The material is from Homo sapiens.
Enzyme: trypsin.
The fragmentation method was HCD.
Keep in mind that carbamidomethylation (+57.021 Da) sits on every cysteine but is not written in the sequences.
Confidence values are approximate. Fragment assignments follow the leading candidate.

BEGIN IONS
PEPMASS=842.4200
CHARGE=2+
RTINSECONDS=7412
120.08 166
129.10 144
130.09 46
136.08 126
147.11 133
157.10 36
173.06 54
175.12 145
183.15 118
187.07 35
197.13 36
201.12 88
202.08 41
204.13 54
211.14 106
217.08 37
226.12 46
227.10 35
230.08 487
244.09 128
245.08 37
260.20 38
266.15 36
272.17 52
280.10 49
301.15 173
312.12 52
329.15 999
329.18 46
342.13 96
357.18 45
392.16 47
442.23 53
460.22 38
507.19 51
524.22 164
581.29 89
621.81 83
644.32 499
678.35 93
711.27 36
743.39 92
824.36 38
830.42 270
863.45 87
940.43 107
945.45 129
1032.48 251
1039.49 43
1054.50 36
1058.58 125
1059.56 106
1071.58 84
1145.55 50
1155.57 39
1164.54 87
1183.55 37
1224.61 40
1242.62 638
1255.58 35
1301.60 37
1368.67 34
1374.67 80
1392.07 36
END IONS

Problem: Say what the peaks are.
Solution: 147.11 y1 +K | 204.13 y2 +G | 644.32 y6 | 743.39 y7 +V | 830.42 y8 +S | 945.45 y9 +N(deam) | 1032.48 y10 +S | 1242.62 y12 +PL | 621.81 y12(2+) | 678.35 y13(2+) +L | 230.08 b2 +ND | 329.15 b3 +V | 442.23 b4 +L | 129.10 y1-H2O | 130.09 y1-NH3 | 1224.61 y12-H2O | 312.12 b3-NH3 | 202.08 a2 | 301.15 a3 | 157.10 internal VG | 183.15 internal LP-CO | 197.13 internal VP | 201.12 internal LS | 211.14 internal LP | 217.08 internal ED-CO | 227.10 internal PE | 245.08 internal ED | 342.13 internal PED

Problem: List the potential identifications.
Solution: NDVLPLSN(deam)SVPEDVGK
P(correct): 0.99

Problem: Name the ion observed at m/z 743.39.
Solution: The peak at m/z 743.39 is the ion y7, which here means the last 7 residues (VPEDVGK), charge 1+.